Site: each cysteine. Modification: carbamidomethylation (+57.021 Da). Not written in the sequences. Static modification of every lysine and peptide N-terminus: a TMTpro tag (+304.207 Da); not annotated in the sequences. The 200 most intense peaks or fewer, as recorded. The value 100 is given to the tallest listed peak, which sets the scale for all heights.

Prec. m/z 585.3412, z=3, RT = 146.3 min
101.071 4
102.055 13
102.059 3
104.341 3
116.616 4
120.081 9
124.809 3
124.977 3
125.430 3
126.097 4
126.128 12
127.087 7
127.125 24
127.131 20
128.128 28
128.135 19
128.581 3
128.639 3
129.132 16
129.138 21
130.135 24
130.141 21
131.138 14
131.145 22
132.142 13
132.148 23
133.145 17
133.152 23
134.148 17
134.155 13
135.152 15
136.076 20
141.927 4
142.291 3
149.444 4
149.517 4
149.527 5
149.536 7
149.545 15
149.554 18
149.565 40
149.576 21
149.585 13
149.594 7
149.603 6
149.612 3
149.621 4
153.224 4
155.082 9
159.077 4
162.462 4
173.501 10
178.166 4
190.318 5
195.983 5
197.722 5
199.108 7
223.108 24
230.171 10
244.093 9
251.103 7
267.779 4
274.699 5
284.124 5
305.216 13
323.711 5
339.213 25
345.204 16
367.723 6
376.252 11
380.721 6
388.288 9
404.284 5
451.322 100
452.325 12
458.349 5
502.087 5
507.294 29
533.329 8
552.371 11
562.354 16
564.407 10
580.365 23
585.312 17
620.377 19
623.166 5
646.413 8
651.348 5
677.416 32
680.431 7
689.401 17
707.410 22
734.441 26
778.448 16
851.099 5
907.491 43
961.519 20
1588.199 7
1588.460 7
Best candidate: AMLSAELGPEK
Posterior probability: 99%
Precursor mass error: +4.4 ppm
Share of listed intensity explained: 62%
Bonds covered: 10 of 10
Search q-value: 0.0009
Order taken from the database: none
Ions assigned:
451.322,y1
907.491,b6
677.416,y3
507.294,b2
128.128,tag reporter
734.441,y4
339.213,y3++
130.135,tag reporter
127.125,tag reporter
132.148,tag reporter
133.152,tag reporter
580.365,y2
131.145,tag reporter
707.410,b4
129.138,tag reporter
130.141,tag reporter
127.131,tag reporter
128.135,tag reporter
620.377,b3
134.148,tag reporter
689.401,b4-H2O
133.145,tag reporter
129.132,tag reporter
562.354,y2-H2O
778.448,b5
135.152,tag reporter
131.138,tag reporter
305.216,intact tag
102.055,imm. E
132.142,tag reporter
134.155,tag reporter
126.128,tag reporter
452.325,y1 M+1
376.252,b1
155.082,GP internal
127.087,GP-CO internal
367.723,y4++
284.124,GPE internal
159.077,SA internal

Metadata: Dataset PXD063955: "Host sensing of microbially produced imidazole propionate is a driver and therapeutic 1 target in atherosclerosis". The sample was prepared from Mus musculus. Protease for the digest: trypsin. Acquisition: HCD on Orbitrap Fusion.